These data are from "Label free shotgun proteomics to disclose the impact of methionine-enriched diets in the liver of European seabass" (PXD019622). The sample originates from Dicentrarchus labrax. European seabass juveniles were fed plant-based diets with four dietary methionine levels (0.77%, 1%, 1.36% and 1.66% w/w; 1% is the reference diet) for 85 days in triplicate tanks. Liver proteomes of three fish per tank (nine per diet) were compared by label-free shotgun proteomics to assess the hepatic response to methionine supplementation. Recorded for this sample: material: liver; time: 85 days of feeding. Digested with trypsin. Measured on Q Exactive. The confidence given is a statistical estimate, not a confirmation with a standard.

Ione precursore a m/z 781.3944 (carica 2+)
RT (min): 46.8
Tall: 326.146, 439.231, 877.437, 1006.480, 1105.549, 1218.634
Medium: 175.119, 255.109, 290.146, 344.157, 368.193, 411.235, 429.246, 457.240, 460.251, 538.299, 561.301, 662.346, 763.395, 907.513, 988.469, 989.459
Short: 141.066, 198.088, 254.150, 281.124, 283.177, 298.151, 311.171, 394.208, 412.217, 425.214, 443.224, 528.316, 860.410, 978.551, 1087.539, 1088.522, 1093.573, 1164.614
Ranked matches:
  AGGGTIVENTTTGIDR | 99%
Mods: none
Monoisotopic mass: 1560.7744 Da
Intensity explained: 72%
Bonds covered: 10 of 15
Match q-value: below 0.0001
Species: Dicentrarchus labrax
Observed mass: 1560.774 Da
Order not shown by the fragments: A1-T5, G13-I14
Assignments:
1105.549 → y10
1006.480 → y9
877.437 → y8
326.146 → b5-H2O
1218.634 → y11
175.119 → y1
763.395 → y7
662.346 → y6
561.301 → y5
344.157 → b5
429.246 → a6
460.251 → y4
989.459 → y9-NH3
538.299 → b7-H2O
988.469 → y9-H2O
457.240 → b6
290.146 → y2
1087.539 → y10-H2O
1088.522 → y10-NH3
860.410 → y8-NH3
443.224 → y4-NH3